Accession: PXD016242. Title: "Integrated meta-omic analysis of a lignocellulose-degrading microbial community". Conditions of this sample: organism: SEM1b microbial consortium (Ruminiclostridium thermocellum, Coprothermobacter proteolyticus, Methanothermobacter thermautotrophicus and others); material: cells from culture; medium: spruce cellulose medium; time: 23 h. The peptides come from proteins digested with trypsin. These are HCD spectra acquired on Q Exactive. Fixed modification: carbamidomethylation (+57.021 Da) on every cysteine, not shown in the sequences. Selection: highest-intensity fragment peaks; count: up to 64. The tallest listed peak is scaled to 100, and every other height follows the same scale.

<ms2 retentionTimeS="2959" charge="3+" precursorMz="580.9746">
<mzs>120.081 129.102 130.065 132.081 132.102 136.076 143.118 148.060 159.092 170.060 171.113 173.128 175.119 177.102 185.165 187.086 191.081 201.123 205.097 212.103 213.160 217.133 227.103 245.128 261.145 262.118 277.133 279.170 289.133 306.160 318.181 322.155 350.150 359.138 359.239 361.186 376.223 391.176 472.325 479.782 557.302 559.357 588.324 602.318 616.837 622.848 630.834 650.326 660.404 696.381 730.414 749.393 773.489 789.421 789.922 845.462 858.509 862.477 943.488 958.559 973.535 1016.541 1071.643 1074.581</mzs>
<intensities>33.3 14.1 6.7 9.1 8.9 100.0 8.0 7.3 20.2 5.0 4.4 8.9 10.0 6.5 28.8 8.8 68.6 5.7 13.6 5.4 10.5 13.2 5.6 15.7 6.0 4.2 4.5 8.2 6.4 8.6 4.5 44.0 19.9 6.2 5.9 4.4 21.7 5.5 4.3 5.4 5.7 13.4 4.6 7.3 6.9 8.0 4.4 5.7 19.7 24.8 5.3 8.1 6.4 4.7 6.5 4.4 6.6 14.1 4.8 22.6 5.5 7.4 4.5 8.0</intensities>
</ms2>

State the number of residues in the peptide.
14 residues in total.

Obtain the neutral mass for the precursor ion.
By the relation M = (m/z − 1.00728) × 3, M is 1739.902 Da.

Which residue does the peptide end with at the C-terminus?
That is leucine or isoleucine (L/I).

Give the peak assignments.
132.102 y1
279.170 y2
376.223 y3
602.318 y5
730.414 y6
858.509 y7
973.535 y8
1074.581 y9
622.848 y11++
696.381 y12++
789.421 y13++
350.150 b2
322.155 a2
143.118 internal-GL-CO
171.113 internal-GL
177.102 internal-FG-CO
205.097 internal-FG
217.133 internal-PF-CO
227.103 internal-PE
245.128 internal-PF
318.181 internal-FGL
391.176 internal-WFG
120.081 imm F
136.076 imm Y
159.092 imm W
789.922 y13++ isotope

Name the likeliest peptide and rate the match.
YWFGLTDKKPEPFI (very strong)

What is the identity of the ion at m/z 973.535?
m/z 973.535, ion y8, the last 8 residues (DKKPEPFI), charge 1+.

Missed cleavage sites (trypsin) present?
Total missed: 1 (after K8).

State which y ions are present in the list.
y1, y2, y3, y5, y6, y7, y8, y9, y11, y12 and y13.

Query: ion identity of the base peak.
Ion imm Y is the peak at m/z 136.076: the immonium ion of tyrosine.